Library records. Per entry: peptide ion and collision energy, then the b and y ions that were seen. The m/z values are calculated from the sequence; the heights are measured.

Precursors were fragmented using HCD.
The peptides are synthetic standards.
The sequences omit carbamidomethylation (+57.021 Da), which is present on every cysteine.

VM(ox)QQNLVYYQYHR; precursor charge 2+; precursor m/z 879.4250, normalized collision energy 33
175.12=51% [y1] 247.11=32% [b2] 312.18=12% [y2] 375.17=11% [b3] 475.24=19% [y3] 603.30=22% [y4] 730.36=15% [b6] 766.36=43% [y5]
929.43=100% [y6] 1028.49=87% [y7] 1141.58=42% [y8] 1255.62=63% [y9] 1383.68=30% [y10] 1511.74=28% [y11]

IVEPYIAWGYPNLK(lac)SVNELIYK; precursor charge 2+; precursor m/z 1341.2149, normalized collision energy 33
147.11=9% [y1] 213.16=29% [b2] 310.18=34% [y2] 342.20=14% [b3] 423.26=15% [y3] 439.26=8% [b4] 536.34=16% [y4] 602.32=23% [b5]
665.39=12% [y5] 715.40=13% [b6] 745.42=11% [y12²⁺] 779.43=32% [y6] 786.44=11% [b7] 878.50=19% [y7] 965.53=49% [y8] 972.52=3% [b8]
1029.54=9% [b9] 1165.65=23% [y9] 1192.60=4% [b10] 1278.73=9% [y10] 1392.77=10% [y11] 1489.83=100% [y12] 1652.89=12% [y13] 1709.91=36% [y14]
1895.99=22% [y15] 1967.03=14% [y16]

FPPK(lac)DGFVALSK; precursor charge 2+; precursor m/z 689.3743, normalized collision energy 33
147.11=14% [y1] 234.14=29% [y2] 245.13=18% [b2] 342.18=1% [b3] 347.23=9% [y3] 418.27=9% [y4] 517.33=4% [y5] 518.79=2% [y9²⁺]
542.30=2% [b4] 567.31=34% [y10²⁺] 615.84=100% [y11²⁺] 657.32=1% [b5] 664.40=1% [y6] 714.35=6% [b6] 721.42=10% [y7] 836.45=13% [y8]
861.41=2% [b7] 960.48=2% [b8] 1031.52=4% [b9] 1036.57=8% [y9] 1133.62=81% [y10] 1144.60=1% [b10] 1230.67=2% [y11]

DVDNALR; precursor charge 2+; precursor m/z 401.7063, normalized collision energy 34
175.12=55% [y1] 215.10=10% [b2] 288.20=10% [y2] 330.13=1% [b3] 359.24=11% [y3] 473.28=46% [y4] 515.21=1% [b5] 588.31=100% [y5]
628.29=2% [b6] 687.38=1% [y6]